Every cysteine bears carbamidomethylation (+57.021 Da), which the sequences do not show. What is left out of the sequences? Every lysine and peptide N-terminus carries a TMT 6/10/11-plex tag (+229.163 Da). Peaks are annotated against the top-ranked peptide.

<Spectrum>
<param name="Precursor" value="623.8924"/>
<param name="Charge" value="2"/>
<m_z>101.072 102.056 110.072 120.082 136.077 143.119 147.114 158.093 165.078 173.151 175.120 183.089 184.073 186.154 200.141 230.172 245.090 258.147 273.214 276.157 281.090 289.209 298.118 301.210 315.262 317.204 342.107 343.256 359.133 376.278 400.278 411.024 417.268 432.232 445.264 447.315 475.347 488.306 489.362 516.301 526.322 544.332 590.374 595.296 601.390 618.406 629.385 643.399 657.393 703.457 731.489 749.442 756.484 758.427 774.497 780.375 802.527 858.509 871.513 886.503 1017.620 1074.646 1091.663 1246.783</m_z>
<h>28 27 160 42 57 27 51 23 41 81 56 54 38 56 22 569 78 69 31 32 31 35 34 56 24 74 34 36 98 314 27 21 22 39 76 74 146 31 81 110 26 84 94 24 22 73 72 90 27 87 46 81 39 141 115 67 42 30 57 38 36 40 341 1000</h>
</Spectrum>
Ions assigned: 376.278 (y1); 489.362 (y2); 618.406 (y3); 731.489 (y4); 802.527 (y5); 317.204 (b1); 445.264 (b2); 516.301 (b3); 629.385 (b4); 758.427 (b5); 871.513 (b6); 289.209 (a1); 417.268 (a2); 488.306 (a3); 601.390 (a4); 1246.783 (prec); 101.072 (imm. Q); 102.056 (imm. E); 230.172 (tag ion)
Rank 1: SQAIEIK
How sure: 99%
Molecular formula: C50[13C]8H101N11[15N]2O16 | Theoretical neutral mass: 1245.7698 Da | Backbone bonds with an ion: 6 of 6

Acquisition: Derived from Cupriavidus necator H16. The study examines how Cupriavidus necator H16 responds to nitrogen limitation, which induces PHA bioplastic production. Cells were grown 48 h in minimal gluconate medium with full or limited ammonium. They were compared by expression proteomics and by TMT-labelled thermal proteome profiling of intact cells across a heat gradient. The digesting enzyme was trypsin. MS instrument: Q Exactive. Fragments with a clear isotope pattern were recalculated as singly charged ions.